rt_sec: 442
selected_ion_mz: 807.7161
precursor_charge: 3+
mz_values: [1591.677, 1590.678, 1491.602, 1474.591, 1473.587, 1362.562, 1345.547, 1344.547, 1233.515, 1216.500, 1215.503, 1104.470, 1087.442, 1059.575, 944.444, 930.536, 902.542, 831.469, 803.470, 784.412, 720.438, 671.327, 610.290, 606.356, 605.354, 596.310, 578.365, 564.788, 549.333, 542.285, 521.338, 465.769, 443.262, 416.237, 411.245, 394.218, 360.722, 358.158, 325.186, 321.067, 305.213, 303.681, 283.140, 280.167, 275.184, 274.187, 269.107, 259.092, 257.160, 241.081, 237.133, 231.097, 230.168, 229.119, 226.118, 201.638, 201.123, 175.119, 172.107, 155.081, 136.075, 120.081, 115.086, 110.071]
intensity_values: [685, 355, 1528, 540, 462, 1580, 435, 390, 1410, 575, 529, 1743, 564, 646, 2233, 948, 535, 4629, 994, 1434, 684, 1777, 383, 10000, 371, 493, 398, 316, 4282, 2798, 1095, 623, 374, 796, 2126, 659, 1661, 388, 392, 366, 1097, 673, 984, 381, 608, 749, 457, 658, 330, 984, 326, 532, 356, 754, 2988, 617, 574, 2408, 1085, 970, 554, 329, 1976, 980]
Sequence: (+304.21)-PFGPQVEEEC(+57.02)C(+57.02)LEMHVR, 0.99
Elemental formula: C97[13C]7H162N26[15N]2O32S3
Precursor mass error: +0.7 ppm
Cleavages seen: 14 of 16
Observed mass: 2420.126 Da
Order not fixed by the main ion series: P1-F2, P4-Q5
Fragment matches: b3 at 606.36; b5 at 831.47; b2 at 549.33; int PQ at 226.12; y4 at 542.29; y1 at 175.12; y7 at 944.44; y3 at 411.25; y5 at 671.33; y8 at 1104.47; y10 at 1362.56; y11 at 1491.60; y6 at 784.41; y9 at 1233.52; intact tag at 305.21; a2 at 521.34; a5 at 803.47; int GPQ at 283.14; int EE-H2O at 241.08; immonium H at 110.07; int GP at 155.08; b6 at 930.54; int VE at 229.12; y2 at 274.19; y3-NH3 at 394.22; int EE at 259.09; b7 at 1059.58; y9-NH3 at 1216.50; int VE-CO at 201.12; y8-NH3 at 1087.44; y11-H2O 13C at 1474.59; a6 at 902.54; int EE-CO at 231.10; y9-H2O at 1215.50; y11-H2O at 1473.59; int MH at 269.11; y10-H2O 13C at 1345.55; a3 at 578.37; int PQV at 325.19; y10-H2O at 1344.55; int VEE at 358.16; int C(+57.02)C(+57.02) at 321.07; y12 at 1590.68; y2-NH3 at 257.16; immonium F at 120.08; int HV at 237.13

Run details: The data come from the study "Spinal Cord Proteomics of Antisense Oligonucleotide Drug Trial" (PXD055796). Sample: Homo sapiens. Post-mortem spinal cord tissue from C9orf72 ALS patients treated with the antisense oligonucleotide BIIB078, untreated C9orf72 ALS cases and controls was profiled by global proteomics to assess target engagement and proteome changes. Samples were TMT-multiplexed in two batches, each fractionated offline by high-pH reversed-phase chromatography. Sample conditions: run type: fraction series; material: spinal cord tissue; extract: high-pH reversed-phase peptide fraction; fraction: 56. The proteins underwent trypsin digestion. Which instrument and fragmentation? Orbitrap Astral and HCD.